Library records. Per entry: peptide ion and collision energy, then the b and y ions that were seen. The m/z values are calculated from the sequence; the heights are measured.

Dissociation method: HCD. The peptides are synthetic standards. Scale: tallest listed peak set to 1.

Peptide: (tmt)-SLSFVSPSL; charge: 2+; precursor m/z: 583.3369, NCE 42
132.102, 0.09 "y1" | 219.134, 0.34 "y2" | 316.187, 0.49 "y3" | 317.202, 0.34 "b1"
403.219, 0.04 "y4" | 430.286, 0.31 "b2" | 517.318, 1.00 "b3" | 649.356, 0.04 "y6"
664.387, 0.99 "b4" | 763.455, 0.36 "b5" | 850.487, 0.13 "b6"

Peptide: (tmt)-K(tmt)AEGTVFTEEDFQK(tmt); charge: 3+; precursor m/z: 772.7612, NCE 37
294.218, 0.08 "b1++" | 329.736, 0.06 "b2++" | 376.276, 0.77 "y1" | 394.258, 0.24 "b3++"
422.768, 0.23 "b4++" | 473.292, 1.00 "b5++" | 504.334, 0.48 "y2" | 522.826, 0.89 "b6++"
587.428, 0.17 "b1" | 596.361, 0.51 "b7++" | 646.884, 0.21 "b8++" | 651.403, 0.57 "y3"
658.465, 0.06 "b2" | 711.406, 0.12 "b9++" | 766.430, 0.38 "y4" | 775.927, 0.08 "b10++"
787.508, 0.10 "b3" | 833.440, 0.26 "b11++" | 844.529, 0.11 "b4" | 895.472, 0.28 "y5"
945.577, 0.26 "b5" | 1024.515, 0.21 "y6" | 1044.645, 0.18 "b6" | 1125.562, 0.24 "y7"
1191.714, 0.09 "b7" | 1272.631, 0.18 "y8"

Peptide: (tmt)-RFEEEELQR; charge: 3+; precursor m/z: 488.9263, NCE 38
175.119, 0.63 "y1" | 193.639, 0.15 "b1++" | 303.178, 0.23 "y2" | 331.695, 0.22 "b3++"
386.271, 0.06 "b1" | 396.216, 0.17 "b4++" | 416.262, 0.36 "y3" | 460.737, 0.36 "b5++"
525.259, 1.00 "b6++" | 545.304, 0.41 "y4" | 581.801, 0.26 "b7++" | 645.830, 0.16 "b8++"
674.347, 0.38 "y5" | 803.389, 0.19 "y6" | 920.468, 0.04 "b5" | 932.432, 0.07 "y7"
1049.510, 0.14 "b6" | 1079.500, 0.07 "y8"

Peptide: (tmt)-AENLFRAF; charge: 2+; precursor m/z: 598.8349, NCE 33
166.086, 0.14 "y1" | 237.123, 0.17 "y2" | 301.207, 0.15 "b1" | 393.224, 0.04 "y3"
430.250, 0.20 "b2" | 480.777, 1.00 "b6++" | 516.295, 0.27 "b7++" | 540.293, 0.05 "y4"
544.293, 0.27 "b3" | 653.377, 0.06 "y5" | 657.377, 0.62 "b4" | 767.420, 0.18 "y6"
804.445, 0.21 "b5" | 896.462, 0.11 "y7"

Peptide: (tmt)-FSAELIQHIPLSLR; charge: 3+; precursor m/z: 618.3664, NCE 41
175.119, 0.18 "y1" | 288.203, 0.03 "y2" | 293.190, 0.01 "y5++" | 375.235, 0.04 "y3"
377.239, 0.07 "b1" | 464.271, 0.08 "b2" | 488.319, 0.04 "y4" | 535.308, 0.18 "b3"
578.322, 0.02 "b8++" | 585.372, 1.00 "y5" | 664.350, 0.99 "b4" | 698.456, 0.21 "y6"
777.434, 0.77 "b5" | 835.515, 0.19 "y7" | 890.518, 0.30 "b6" | 963.573, 0.09 "y8"
1018.577, 0.20 "b7" | 1076.657, 0.02 "y9"

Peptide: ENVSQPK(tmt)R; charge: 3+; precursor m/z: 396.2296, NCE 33
175.119, 0.12 "y1" | 244.093, 0.04 "b2" | 315.218, 0.49 "y3++" | 379.248, 0.21 "y4++"
422.764, 1.00 "y5++" | 472.298, 0.38 "y6++" | 529.319, 0.13 "y7++" | 655.305, 0.02 "b6"

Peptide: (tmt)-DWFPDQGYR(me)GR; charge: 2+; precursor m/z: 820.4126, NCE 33
175.119, 0.13 "y1" | 232.140, 0.05 "y2" | 345.197, 0.37 "b1" | 375.704, 0.13 "y6++"
481.744, 0.09 "y8++" | 531.276, 0.23 "b2" | 555.278, 0.08 "y9++" | 648.318, 1.00 "y10++"
678.345, 0.33 "b3" | 733.357, 0.12 "b10++" | 750.401, 0.62 "y6" | 890.425, 0.68 "b5"
962.480, 0.17 "y8" | 1109.549, 0.04 "y9" | 1295.628, 0.08 "y10"

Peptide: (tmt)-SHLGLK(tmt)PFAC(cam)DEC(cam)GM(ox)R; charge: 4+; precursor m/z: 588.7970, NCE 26
175.119, 0.03 "y1" | 227.634, 0.04 "b2++" | 270.107, 0.02 "y4++" | 284.176, 0.07 "b3++"
312.687, 0.17 "b4++" | 365.574, 0.79 "b6+++" | 369.229, 0.08 "b5++" | 379.176, 0.08 "y3"
392.142, 0.01 "y6++" | 397.925, 0.05 "b7+++" | 446.948, 0.18 "b8+++" | 454.261, 0.27 "b2"
470.627, 0.30 "b9+++" | 472.157, 0.08 "y7++" | 523.971, 0.16 "b10+++" | 539.206, 0.15 "y4"
547.858, 1.00 "b6++" | 562.313, 0.24 "b11+++" | 567.345, 0.03 "b3" | 605.327, 0.15 "b12+++"
624.367, 0.03 "b4" | 629.736, 0.28 "y10++" | 633.642, 0.05 "y14+++" | 668.249, 0.11 "y5"
669.919, 0.09 "b8++" | 705.437, 0.19 "b9++" | 737.451, 0.02 "b5" | 783.276, 0.17 "y6"
785.452, 0.03 "b10++" | 808.365, 0.11 "y11++" | 842.966, 0.05 "b11++" | 864.907, 0.04 "y12++"
893.418, 0.21 "y13++" | 907.487, 0.04 "b12++" | 943.307, 0.16 "y7" | 949.960, 0.02 "y14++"
1014.344, 0.10 "y8" | 1161.412, 0.03 "y9" | 1258.465, 0.15 "y10"

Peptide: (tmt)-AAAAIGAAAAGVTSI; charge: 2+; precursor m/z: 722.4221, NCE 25
219.134, 0.33 "y2" | 320.182, 1.00 "y3" | 419.250, 0.08 "y4" | 476.271, 0.25 "y5"
514.319, 0.25 "b4" | 547.309, 0.33 "y6" | 618.346, 0.17 "y7" | 627.403, 0.50 "b5"
684.424, 0.17 "b6" | 755.461, 0.50 "b7" | 826.498, 0.75 "b8" | 897.536, 0.92 "b9"
968.573, 0.75 "b10" | 1025.594, 0.58 "b11" | 1124.662, 0.58 "b12"

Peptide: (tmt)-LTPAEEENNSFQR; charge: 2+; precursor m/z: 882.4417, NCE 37
175.119, 0.34 "y1" | 303.178, 0.06 "y2" | 343.254, 1.00 "b1" | 444.302, 0.71 "b2"
450.246, 0.07 "y3" | 537.278, 0.11 "y4" | 612.392, 0.16 "b4" | 651.321, 0.08 "y5"
660.794, 0.03 "y11++" | 741.434, 0.24 "b5" | 765.364, 0.26 "y6" | 870.477, 0.17 "b6"
894.406, 0.22 "y7" | 999.520, 0.12 "b7" | 1023.449, 0.22 "y8" | 1113.562, 0.07 "b8"
1152.492, 0.11 "y9" | 1223.529, 0.15 "y10" | 1227.605, 0.05 "b9" | 1314.637, 0.04 "b10"
1320.582, 0.90 "y11" | 1421.629, 0.28 "y12" | 1461.706, 0.02 "b11"

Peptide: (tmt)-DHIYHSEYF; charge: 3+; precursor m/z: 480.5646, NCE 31
166.086, 0.79 "y1" | 345.197, 0.37 "b1" | 448.235, 0.62 "b5++" | 482.256, 0.59 "b2"
491.751, 0.38 "b6++" | 556.272, 0.54 "b7++" | 595.340, 0.55 "b3" | 637.804, 0.12 "b8++"
758.403, 1.00 "b4"

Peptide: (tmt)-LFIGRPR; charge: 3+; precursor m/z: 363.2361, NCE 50
136.589, 0.01 "y2++" | 175.119, 0.87 "y1" | 243.151, 0.02 "y4++" | 272.172, 0.48 "y2"
299.693, 0.02 "y5++" | 343.254, 1.00 "b1" | 485.294, 0.05 "y4" | 490.323, 0.10 "b2"
598.378, 0.03 "y5" | 745.447, 0.01 "y6"